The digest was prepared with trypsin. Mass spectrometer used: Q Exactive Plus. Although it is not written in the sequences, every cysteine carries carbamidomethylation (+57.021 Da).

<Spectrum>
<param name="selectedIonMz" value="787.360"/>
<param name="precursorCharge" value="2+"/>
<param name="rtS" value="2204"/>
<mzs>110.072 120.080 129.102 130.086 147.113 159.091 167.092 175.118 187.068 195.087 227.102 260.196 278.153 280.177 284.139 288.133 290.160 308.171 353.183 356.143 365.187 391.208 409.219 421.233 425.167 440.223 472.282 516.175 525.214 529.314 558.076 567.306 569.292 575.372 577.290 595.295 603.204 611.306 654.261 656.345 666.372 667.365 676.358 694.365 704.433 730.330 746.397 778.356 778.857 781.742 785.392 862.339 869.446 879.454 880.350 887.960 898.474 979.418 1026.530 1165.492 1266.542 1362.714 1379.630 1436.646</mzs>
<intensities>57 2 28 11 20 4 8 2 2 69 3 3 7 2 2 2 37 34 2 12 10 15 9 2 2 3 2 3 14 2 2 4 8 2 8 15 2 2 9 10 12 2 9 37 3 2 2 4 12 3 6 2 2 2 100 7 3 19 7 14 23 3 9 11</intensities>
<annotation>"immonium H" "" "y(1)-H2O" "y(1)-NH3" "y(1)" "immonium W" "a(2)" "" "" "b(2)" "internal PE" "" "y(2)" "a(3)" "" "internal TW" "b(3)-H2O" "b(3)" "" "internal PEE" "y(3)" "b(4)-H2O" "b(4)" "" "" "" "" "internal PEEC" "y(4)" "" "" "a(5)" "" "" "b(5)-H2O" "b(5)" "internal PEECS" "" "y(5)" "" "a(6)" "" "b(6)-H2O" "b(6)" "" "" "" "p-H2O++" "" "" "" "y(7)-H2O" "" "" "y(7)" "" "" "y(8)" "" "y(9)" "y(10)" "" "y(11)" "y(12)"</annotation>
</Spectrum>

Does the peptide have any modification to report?
None.

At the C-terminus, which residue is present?
Lysine, K.

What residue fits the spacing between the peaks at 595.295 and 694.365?
That is a gap of 99.070, so it matches valine (V) (residue mass 99.068).

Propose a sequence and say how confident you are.
* HGITWVPEECSMK - secure

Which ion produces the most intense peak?
The peak at m/z 880.350 is the ion y(7), which here means the last 7 residues (PEECSMK), charge 1+.

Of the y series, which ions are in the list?
y1, y2, y3, y4, y5, y7, y8, y9, y10, y11 and y12.